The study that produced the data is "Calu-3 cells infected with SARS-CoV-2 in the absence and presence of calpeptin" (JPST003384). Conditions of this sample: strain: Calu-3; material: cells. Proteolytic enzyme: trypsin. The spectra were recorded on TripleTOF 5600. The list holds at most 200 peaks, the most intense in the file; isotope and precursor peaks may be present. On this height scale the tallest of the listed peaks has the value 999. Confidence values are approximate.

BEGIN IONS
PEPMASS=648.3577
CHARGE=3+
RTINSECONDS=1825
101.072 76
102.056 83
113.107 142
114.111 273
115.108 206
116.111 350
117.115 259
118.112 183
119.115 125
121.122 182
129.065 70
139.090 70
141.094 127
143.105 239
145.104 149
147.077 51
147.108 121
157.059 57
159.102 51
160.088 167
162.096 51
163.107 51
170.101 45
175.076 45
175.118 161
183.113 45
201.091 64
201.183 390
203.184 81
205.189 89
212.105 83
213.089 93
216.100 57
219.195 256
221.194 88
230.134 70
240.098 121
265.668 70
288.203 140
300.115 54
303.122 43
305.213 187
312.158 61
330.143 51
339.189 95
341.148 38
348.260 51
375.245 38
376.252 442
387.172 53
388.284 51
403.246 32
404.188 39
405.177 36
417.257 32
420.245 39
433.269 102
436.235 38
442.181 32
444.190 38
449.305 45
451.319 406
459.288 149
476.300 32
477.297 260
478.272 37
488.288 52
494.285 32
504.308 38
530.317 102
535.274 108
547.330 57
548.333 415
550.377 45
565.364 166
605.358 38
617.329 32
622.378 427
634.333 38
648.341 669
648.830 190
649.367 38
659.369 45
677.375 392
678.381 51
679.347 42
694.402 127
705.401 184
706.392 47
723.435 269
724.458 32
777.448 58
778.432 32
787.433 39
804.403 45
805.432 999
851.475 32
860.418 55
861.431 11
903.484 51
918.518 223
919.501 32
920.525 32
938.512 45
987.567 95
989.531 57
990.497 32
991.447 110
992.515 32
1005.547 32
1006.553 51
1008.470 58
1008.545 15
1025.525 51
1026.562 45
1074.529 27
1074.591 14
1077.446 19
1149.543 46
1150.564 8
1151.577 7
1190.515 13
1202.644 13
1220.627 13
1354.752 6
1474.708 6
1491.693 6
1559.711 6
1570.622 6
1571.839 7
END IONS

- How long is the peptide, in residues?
  It contains 13 residues.

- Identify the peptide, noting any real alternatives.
  #1 (+304.21)-ATAEQISSQTGNK(+304.21) (99%)

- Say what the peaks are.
  451.32 y1
565.36 y2
622.38 y3
723.44 y4
851.48 y5
938.51 y6
376.25 b1
477.30 b2
548.33 b3
677.38 b4
805.43 b5
918.52 b6
1005.55 b7
1220.63 b9
605.36 y3-17
706.39 y4-17
459.29 b2-18
530.32 b3-18
659.37 b4-18
787.43 b5-18
1202.64 b9-18
348.26 a1
449.31 a2
216.10 int SQ
101.07 immonium Q
102.06 immonium E
305.21 tag ion
113.11 tag reporter
114.11 tag reporter
115.11 tag reporter
116.11 tag reporter
117.12 tag reporter
118.11 tag reporter
119.12 tag reporter
121.12 tag reporter
678.38 b4+i

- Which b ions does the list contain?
  b1, b2, b3, b4, b5, b6, b7 and b9.